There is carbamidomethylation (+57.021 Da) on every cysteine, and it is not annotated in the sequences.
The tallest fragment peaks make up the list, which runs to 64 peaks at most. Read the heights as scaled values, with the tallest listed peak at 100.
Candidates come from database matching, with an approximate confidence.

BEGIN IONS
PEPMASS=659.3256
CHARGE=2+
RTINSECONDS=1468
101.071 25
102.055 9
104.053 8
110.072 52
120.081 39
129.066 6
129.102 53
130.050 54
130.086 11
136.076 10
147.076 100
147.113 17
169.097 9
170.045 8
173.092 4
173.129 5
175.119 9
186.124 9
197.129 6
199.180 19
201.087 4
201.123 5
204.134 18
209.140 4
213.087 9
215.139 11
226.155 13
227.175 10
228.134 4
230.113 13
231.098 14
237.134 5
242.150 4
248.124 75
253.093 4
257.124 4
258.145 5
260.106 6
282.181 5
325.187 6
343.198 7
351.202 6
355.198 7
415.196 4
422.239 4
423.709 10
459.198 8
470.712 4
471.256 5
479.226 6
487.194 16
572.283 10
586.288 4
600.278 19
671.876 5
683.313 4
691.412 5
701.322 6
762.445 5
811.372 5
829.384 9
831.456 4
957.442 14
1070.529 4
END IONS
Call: FSDHITQQLTQ
Confidence in the match: very strong
Other possibilities: none found
Chemical formula: C57H88N16O20
Calculated monoisotopic mass: 1316.6361 Da
Share of listed intensity explained: 64%
Cleavages seen: 7 of 10
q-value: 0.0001
Protein: Ferrichrome-binding periplasmic protein (VSAL_II0151, B6EQD3)
Protein positions: 286-296
Measured neutral mass: 1316.637 Da
What each peak is: 147.076 y1 | 248.124 y2 | 831.456 y7 | 487.194 b4 | 600.278 b5 | 701.322 b6 | 829.384 b7 | 415.196 b7^2 | 957.442 b8 | 479.226 b8^2 | 1070.529 b9 | 586.288 b10^2 | 129.066 y1-18 | 130.050 y1-17 | 230.113 y2-18 | 231.098 y2-17 | 343.198 y3-18 | 471.256 y4-18 | 683.313 b6-18 | 811.372 b7-18 | 470.712 b8-17^2 | 459.198 a4 | 572.283 a5 | 197.129 int IT-18 | 215.139 int IT | 242.150 int QL | 253.093 int DH | 257.124 int QQ | 101.071 immonium Q | 110.072 immonium H | 120.081 immonium F

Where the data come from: The biological source of the sample is Aliivibrio salmonicida LFI1238. Recorded for this sample: strain: LFI1238; medium: minimal medium with 1% beta-chitin as sole carbon source; time: mid-exponential phase. Proteolysis: trypsin. These are HCD spectra acquired on Q Exactive.